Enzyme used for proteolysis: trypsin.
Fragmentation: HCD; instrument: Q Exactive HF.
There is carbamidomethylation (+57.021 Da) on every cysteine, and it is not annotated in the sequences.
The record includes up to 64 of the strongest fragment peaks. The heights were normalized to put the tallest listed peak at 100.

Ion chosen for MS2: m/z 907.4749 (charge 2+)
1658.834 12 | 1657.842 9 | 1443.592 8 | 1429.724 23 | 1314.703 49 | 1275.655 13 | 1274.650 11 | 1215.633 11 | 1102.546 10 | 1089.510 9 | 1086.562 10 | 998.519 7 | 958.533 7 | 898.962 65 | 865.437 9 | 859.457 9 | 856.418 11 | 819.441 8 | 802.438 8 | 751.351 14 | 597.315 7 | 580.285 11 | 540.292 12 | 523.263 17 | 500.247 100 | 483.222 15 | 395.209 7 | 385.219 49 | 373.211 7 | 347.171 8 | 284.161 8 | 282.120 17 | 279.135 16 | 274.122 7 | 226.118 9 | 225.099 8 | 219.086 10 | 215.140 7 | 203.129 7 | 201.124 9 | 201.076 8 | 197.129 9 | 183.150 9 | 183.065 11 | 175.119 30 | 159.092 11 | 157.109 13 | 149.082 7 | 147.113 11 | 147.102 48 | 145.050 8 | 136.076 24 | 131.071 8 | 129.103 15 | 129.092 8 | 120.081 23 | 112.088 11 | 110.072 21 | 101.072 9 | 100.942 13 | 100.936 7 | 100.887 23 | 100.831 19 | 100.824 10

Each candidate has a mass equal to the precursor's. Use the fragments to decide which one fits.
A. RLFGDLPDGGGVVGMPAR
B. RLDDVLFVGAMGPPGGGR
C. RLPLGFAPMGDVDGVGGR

Candidate B, RLDDVLFVGAMGPPGGGR. Matched b and y ions stand at 2 for A, 14 for B and 2 for C.

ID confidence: 0.99
Assigned peaks:
175.119,y1+
540.292,y6+
597.315,y7+
856.418,y10+
1102.546,y12+
1215.633,y13+
1314.703,y14+
1429.724,y15+
1657.842,y17+
385.219,b3+
500.247,b4+
859.457,b7+
958.533,b8+
1274.650,b12+
157.109,y1-H2O+
523.263,y6-NH3+
580.285,y7-NH3+
483.222,b4-NH3+
998.519,b9-NH3+
898.962,p-NH3++
112.088,immonium R-NH3
120.081,immonium F
1275.655,b12+ isotope
1658.834,y17+ isotope